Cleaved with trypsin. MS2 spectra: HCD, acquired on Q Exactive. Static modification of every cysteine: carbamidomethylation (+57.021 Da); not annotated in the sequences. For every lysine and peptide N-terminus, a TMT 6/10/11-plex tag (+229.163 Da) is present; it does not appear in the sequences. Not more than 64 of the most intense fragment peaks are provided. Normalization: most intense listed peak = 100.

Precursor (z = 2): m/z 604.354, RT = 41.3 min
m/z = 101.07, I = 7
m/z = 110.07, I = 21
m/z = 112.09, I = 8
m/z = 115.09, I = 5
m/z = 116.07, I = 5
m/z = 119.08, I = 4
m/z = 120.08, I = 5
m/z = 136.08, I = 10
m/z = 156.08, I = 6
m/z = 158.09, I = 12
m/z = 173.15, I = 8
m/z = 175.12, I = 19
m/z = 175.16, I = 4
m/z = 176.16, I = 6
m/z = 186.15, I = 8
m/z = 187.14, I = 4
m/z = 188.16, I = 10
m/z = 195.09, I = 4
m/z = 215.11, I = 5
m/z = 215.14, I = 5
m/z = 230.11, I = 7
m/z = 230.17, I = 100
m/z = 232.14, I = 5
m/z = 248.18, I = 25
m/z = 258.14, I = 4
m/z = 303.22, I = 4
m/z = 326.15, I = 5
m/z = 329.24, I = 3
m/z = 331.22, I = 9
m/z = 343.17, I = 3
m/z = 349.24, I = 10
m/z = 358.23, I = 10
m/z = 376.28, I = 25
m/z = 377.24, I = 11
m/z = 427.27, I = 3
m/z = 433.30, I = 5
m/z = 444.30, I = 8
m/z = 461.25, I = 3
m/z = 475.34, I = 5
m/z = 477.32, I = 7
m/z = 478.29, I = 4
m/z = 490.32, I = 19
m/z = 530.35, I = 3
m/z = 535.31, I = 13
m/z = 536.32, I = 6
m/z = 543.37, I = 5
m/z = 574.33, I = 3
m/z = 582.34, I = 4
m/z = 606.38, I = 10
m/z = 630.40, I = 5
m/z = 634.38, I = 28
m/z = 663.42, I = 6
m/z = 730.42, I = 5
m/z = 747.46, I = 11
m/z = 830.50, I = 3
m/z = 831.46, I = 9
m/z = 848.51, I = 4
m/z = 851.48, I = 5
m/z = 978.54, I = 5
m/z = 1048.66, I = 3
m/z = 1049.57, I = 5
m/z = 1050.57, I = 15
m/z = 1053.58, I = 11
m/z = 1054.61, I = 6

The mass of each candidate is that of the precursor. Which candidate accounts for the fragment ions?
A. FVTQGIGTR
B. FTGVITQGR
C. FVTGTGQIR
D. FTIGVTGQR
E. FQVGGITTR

B.

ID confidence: 99%
Marked peaks:
Q immonium	101.07
R-NH3 immonium	112.09
F immonium	120.08
y1-NH3	158.09
y1	175.12
y2-NH3	215.11
intact tag	230.17
y2	232.14
int. TGV	258.14
y3-NH3	343.17
a1	349.24
b1	377.24
y4	461.25
b2	478.29
b3	535.31
y5	574.33
a4	606.38
b4	634.38
y7	730.42
b5	747.46
b6-H2O	830.50
y8	831.46
b6	848.51